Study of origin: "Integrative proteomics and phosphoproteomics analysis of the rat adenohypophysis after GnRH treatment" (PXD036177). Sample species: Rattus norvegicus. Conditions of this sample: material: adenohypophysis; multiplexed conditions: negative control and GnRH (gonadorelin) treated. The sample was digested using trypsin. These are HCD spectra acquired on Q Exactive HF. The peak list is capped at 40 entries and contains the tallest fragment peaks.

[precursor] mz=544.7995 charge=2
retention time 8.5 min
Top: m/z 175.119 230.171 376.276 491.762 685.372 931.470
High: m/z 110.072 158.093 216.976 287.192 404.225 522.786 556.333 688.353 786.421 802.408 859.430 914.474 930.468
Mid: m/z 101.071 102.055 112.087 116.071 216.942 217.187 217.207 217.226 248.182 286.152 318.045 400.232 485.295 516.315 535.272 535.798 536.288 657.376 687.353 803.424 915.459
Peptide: [+229.1629]-GPTAETQR - near certain, 98%
Mods: a TMT 6/10/11-plex tag on the N-terminus
Precursor mass error: +1.8 ppm
Explained intensity: 49%
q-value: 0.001
Protein: Pappalysin 2 (Pappa2, A0A0G2JU68)
Species: Rattus norvegicus
Observed mass: 1087.584 Da
Residues the ladder does not order: P2-T3
Labelled peaks:
101.07 immonium Q
102.06 immonium E
112.09 immonium R-NH3
158.09 y1-NH3
175.12 y1
230.17 cleaved tag
286.15 y2-NH3
287.19 b1
404.23 y3
485.30 b3
535.80 prec-H2O++
536.29 prec-NH3++
556.33 b4
657.38 a5
685.37 b5
786.42 b6
802.41 y7
914.47 b7